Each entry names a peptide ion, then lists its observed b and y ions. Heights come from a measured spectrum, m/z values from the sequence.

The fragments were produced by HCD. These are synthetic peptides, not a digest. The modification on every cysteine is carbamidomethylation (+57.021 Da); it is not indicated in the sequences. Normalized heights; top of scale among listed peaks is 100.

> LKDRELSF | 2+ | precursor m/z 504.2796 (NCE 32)
166.09: 69 y1
242.19: 6 b2
253.12: 31 y2
321.68: 2 b5²⁺
357.21: 2 b3
378.22: 9 b6²⁺
421.74: 15 b7²⁺
447.74: 35 y7²⁺
513.31: 2 b4
642.36: 21 b5
651.35: 13 y5
755.44: 28 b6
766.37: 100 y6
842.47: 16 b7
894.47: 38 y7

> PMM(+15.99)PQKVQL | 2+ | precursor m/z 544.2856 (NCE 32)
132.10: 28 y1
229.10: 100 b2
260.16: 24 y2
376.14: 96 b3
487.32: 23 y4
601.25: 27 b5
615.38: 14 y5
712.44: 95 y6
729.34: 15 b6
828.41: 13 b7
859.47: 22 y7

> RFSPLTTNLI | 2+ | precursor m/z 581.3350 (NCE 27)
132.10: 8 y1
245.19: 14 y2
301.18: 2 b5²⁺
304.18: 2 b2
351.70: 11 b6²⁺
359.23: 1 y3
391.21: 10 b3
402.22: 2 b7²⁺
459.25: 4 b8²⁺
460.28: 1 y4
515.79: 35 b9²⁺
601.35: 34 b5
702.39: 34 b6
771.46: 2 y7
803.44: 20 b7
917.48: 100 b8
1030.57: 20 b9

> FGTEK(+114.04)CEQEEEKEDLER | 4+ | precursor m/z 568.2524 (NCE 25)
175.12: 10 y1
205.10: 19 b2
304.16: 5 y2
339.17: 5 b5²⁺
459.73: 14 y7²⁺
524.25: 22 y8²⁺
531.89: 9 y12³⁺
588.77: 36 y9²⁺
612.61: 28 y13³⁺
652.80: 32 y10²⁺
655.62: 12 y14³⁺
661.32: 11 y5
677.33: 13 b5
689.30: 64 y15³⁺
708.31: 100 y16³⁺
717.32: 30 y11²⁺
797.34: 30 y12²⁺
918.41: 11 y13²⁺

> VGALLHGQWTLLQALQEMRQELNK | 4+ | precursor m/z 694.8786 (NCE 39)
147.11: 83 y1
157.10: 72 b2
228.13: 43 b3
261.16: 100 y2
341.22: 21 b4
374.24: 38 y3
524.27: 17 y8²⁺
532.29: 19 b10²⁺
588.30: 30 y9²⁺
591.36: 43 b6
644.84: 43 y10²⁺
648.38: 34 b7
680.36: 72 y11²⁺
710.38: 15 y17³⁺
744.39: 64 y12²⁺
776.44: 74 b8
787.44: 32 y6
800.93: 45 y13²⁺
857.47: 17 y14²⁺
918.48: 81 y7
962.52: 38 b9
1047.53: 83 y8
1063.57: 43 b10
1175.58: 87 y9
1288.67: 55 y10
1359.70: 45 y11
1487.76: 26 y12
1488.83: 19 b14

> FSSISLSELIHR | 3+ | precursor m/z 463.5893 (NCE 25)
156.59: 1 y2²⁺
175.12: 10 y1
213.13: 2 y3²⁺
235.11: 32 b2
269.68: 4 y4²⁺
312.18: 19 y2
322.14: 3 b3
334.20: 2 y5²⁺
377.71: 12 y6²⁺
425.26: 24 y3
434.26: 11 y7²⁺
477.77: 62 y8²⁺
522.26: 1 b5
534.31: 25 y9²⁺
538.35: 18 y4
577.83: 100 y10²⁺
621.35: 92 y11²⁺
667.39: 16 y5
754.42: 45 y6
867.50: 11 y7
954.54: 37 y8

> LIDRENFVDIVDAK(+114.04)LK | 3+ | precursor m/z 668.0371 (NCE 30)
147.11: 7 y1
227.18: 8 b2
260.20: 7 y2
314.18: 1 b5²⁺
342.20: 1 b3
371.20: 4 b6²⁺
394.24: 5 y6²⁺
444.73: 11 b7²⁺
450.78: 2 y7²⁺
494.27: 4 b8²⁺
502.33: 12 y3
551.78: 38 b9²⁺
573.37: 31 y4
608.32: 5 b10²⁺
627.35: 2 b5
688.40: 100 y5
715.37: 1 b12²⁺
741.39: 25 b6
787.47: 84 y6
888.46: 70 b7
900.55: 18 y7
945.01: 5 y15²⁺
987.53: 19 b8
1015.58: 64 y8
1102.55: 76 b9
1114.65: 5 y9
1215.64: 16 b10

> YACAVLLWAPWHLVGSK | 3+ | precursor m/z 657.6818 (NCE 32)
147.11: 5 y1
234.14: 4 y2
235.11: 33 b2
291.17: 16 y3
320.69: 2 y6²⁺
390.23: 12 y4
395.14: 26 b3
413.73: 4 y7²⁺
462.26: 55 y8²⁺
466.18: 12 b4
497.78: 19 y9²⁺
503.32: 12 y5
565.24: 9 b5
590.82: 13 y10²⁺
640.38: 26 y6
647.36: 10 y11²⁺
678.33: 13 b6
703.90: 10 y12²⁺
753.43: 5 y13²⁺
788.95: 4 y14²⁺
791.41: 14 b7
826.46: 12 y7
868.97: 5 y15²⁺
904.49: 5 y16²⁺
923.51: 100 y8
994.55: 46 y9
1048.53: 1 b9
1180.63: 36 y10
1293.71: 12 y11
1406.79: 6 y12

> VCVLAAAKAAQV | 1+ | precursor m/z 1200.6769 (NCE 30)
260.11: 32 b2
359.17: 40 b3
472.26: 17 b4
516.31: 58 y5
543.30: 29 b5
587.35: 33 y6
614.33: 57 b6
658.39: 19 y7
685.37: 37 b7
813.47: 17 b8
884.50: 100 b9
955.54: 58 b10
1083.60: 30 b11

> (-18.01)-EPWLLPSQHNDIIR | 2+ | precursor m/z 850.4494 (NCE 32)
175.12: 7 y1
209.09: 2 b2
288.20: 2 y2
395.17: 85 b3
401.29: 8 y3
491.76: 4 y8²⁺
508.26: 22 b4
516.31: 2 y4
540.28: 29 y9²⁺
596.83: 7 y10²⁺
621.34: 2 b5
630.36: 5 y5
718.39: 1 b6
767.42: 8 y6
895.47: 3 y7
982.51: 5 y8
1079.56: 100 y9
1192.64: 12 y10
1305.73: 2 y11
1491.81: 1 y12

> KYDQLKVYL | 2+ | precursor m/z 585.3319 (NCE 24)
132.10: 5 y1
292.17: 9 b2
295.17: 73 y2
388.72: 2 b6²⁺
394.23: 9 y3
407.19: 16 b3
438.25: 15 b7²⁺
519.78: 100 b8²⁺
522.33: 9 y4
535.25: 2 b4
635.41: 6 y5
648.34: 22 b5
763.47: 13 y6
776.43: 33 b6
875.50: 62 b7
878.50: 18 y7
1038.56: 4 b8
1041.56: 33 y8